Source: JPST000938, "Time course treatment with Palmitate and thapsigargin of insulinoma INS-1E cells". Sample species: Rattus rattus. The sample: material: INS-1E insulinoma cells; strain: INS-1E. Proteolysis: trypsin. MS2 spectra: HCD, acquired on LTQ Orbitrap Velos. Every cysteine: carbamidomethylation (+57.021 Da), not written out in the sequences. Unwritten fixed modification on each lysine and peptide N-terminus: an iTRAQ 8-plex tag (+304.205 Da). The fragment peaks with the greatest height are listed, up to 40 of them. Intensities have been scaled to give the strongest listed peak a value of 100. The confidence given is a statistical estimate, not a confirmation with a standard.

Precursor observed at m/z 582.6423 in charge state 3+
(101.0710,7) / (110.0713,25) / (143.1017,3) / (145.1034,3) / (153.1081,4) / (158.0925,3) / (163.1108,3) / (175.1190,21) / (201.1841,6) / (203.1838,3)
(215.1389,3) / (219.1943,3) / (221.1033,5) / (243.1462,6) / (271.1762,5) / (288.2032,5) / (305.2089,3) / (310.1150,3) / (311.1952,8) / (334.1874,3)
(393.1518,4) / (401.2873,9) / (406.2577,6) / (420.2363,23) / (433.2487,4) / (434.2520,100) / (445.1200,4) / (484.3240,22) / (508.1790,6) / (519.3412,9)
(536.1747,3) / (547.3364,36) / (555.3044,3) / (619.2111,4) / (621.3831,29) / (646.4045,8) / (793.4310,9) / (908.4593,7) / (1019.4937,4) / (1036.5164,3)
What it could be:
- EIVQDGDHM[Oxidation]IIR - 0.99
Mods: oxidation on M9 | Chemical formula: C67[13C]7H124N21[15N]O24S | Explained intensity: 75% | Backbone bonds with an ion: 6 of 11 | Protein match: Retinol-binding protein 1 (Rbp1, P02696) | Order not shown by the fragments: Q4-M9
Matched peaks: {"immonium Q": 101.0710, "immonium H": 110.0713, "y(1)-NH3": 158.0925, "y(1)": 175.1190, "y(2)-NH3": 271.1762, "y(2)": 288.2032, "intact tag": 305.2089, "internal GDH": 310.1150, "y(3)": 401.2873, "a(1)": 406.2577, "b(1)": 434.2520, "y(4)-CH4SO": 484.3240, "a(2)": 519.3412, "b(2)": 547.3364, "y(5)-CH4SO": 621.3831, "b(3)": 646.4045, "y(7)-CH4SO": 793.4310, "y(8)-CH4SO": 908.4593, "y(9)-CH4SO": 1036.5164}